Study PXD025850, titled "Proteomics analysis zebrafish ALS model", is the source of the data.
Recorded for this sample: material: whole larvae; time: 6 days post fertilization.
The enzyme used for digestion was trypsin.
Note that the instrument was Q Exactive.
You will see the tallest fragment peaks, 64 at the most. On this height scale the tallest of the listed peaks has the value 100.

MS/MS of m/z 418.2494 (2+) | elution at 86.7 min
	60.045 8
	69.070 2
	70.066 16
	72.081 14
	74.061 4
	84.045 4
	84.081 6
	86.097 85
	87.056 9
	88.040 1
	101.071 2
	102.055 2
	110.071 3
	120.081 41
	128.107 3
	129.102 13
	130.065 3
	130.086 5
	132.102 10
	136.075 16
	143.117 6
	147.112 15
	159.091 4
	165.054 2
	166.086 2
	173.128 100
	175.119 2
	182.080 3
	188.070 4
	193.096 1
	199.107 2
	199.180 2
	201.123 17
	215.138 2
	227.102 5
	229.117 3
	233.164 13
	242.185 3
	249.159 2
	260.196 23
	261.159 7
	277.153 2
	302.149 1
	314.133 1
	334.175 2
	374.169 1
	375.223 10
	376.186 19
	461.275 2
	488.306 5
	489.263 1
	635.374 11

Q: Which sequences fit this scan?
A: SLFIDLK
Confidence in the match: confident, 98%

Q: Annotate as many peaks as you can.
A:
147.112  y1
260.196  y2
375.223  y3
488.306  y4
635.374  y5
201.123  b2
461.275  b4
129.102  y1-H2O
130.086  y1-NH3
242.185  y2-H2O
60.045  a1
173.128  a2
229.117  int ID
233.164  int LF-CO
261.159  int LF
376.186  int FID
84.081  K-NH3 immonium
86.097  L/I immonium
88.040  D immonium
120.081  F immonium